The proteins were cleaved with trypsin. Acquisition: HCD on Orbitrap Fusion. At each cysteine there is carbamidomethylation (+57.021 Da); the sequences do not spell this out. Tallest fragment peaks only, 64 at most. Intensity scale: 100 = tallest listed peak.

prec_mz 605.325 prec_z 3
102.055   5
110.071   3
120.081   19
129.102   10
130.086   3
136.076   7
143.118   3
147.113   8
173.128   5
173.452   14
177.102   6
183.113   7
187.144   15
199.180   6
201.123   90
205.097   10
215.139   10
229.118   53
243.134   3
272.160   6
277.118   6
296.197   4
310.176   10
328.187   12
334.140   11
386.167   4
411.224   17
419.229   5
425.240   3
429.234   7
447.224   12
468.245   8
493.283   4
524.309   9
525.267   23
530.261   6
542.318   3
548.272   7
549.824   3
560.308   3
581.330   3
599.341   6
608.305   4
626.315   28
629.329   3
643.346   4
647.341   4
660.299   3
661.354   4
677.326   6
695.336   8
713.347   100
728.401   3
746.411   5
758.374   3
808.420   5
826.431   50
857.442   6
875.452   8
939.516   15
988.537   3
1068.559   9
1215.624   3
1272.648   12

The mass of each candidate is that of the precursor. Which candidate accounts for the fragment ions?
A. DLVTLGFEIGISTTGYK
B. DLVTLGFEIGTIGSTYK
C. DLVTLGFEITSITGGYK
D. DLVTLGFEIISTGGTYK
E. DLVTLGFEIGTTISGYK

Pick D, DLVTLGFEIISTGGTYK. Per candidate, the matched b and y ions number 17 for A, 17 for B, 17 for C, 20 for D and 16 for E.

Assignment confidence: firm
Assignments:
* 102.055 = immonium E
* 120.081 = immonium F
* 129.102 = y1-H2O
* 130.086 = y1-NH3
* 136.076 = immonium Y
* 147.113 = y1
* 177.102 = internal GF-CO
* 187.144 = internal TL-CO
* 201.123 = a2
* 205.097 = internal GF
* 215.139 = internal TL
* 229.118 = b2
* 243.134 = internal EI
* 272.160 = internal TLG
* 277.118 = internal FE
* 310.176 = y2
* 328.187 = b3
* 334.140 = internal GFE
* 411.224 = y3
* 419.229 = internal TLGF
* 429.234 = b4
* 447.224 = internal LGFE
* 468.245 = y4
* 524.309 = b5-H2O
* 525.267 = y5
* 542.318 = b5
* 581.330 = b6-H2O
* 599.341 = b6
* 626.315 = y6
* 695.336 = y7-H2O
* 713.347 = y7
* 728.401 = b7-H2O
* 746.411 = b7
* 808.420 = y8-H2O
* 826.431 = y8
* 857.442 = b8-H2O
* 875.452 = b8
* 939.516 = y9
* 988.537 = b9
* 1068.559 = y10
* 1215.624 = y11
* 1272.648 = y12